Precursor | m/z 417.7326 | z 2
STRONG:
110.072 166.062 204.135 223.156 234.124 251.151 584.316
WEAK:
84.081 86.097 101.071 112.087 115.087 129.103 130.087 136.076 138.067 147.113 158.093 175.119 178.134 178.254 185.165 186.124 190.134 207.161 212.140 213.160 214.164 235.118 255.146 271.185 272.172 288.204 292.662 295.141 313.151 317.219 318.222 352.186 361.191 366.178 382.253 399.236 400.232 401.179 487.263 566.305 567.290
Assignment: IHPSQPR, very high
Calculated monoisotopic mass: 833.4508 Da
Error: -0.2 ppm
Backbone bonds with an ion: 6 of 6
Source protein: Band 4.1-like protein 4B (EPB41L4B, Q9H329)
Protein positions: 455-461
Taxon: Homo sapiens
Peptide ends: one end was not made by the enzyme
Stretches of unproven order: none
Fragment matches:
m/z 175.119: y1
m/z 272.172: y2
m/z 400.232: y3
m/z 487.263: y4
m/z 584.316: y5
m/z 292.662: y5++
m/z 361.191: y6++
m/z 251.151: b2
m/z 158.093: y1-NH3
m/z 255.146: y2-NH3
m/z 566.305: y5-H2O
m/z 567.290: y5-NH3
m/z 352.186: y6-H2O++
m/z 223.156: a2
m/z 235.118: internal HP
m/z 295.141: internal PSQ-H2O
m/z 313.151: internal PSQ
m/z 86.097: imm L/I
m/z 101.071: imm Q
m/z 110.072: imm H
m/z 112.087: imm R-NH3

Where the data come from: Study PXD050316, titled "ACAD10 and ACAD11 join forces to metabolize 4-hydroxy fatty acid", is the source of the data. Derived from Homo sapiens. Sample conditions: material: cell lysate affinity pull-down; extract: anti-HA pull-down. Digested with trypsin. Note that the data were acquired on Orbitrap Fusion Lumos with HCD fragmentation.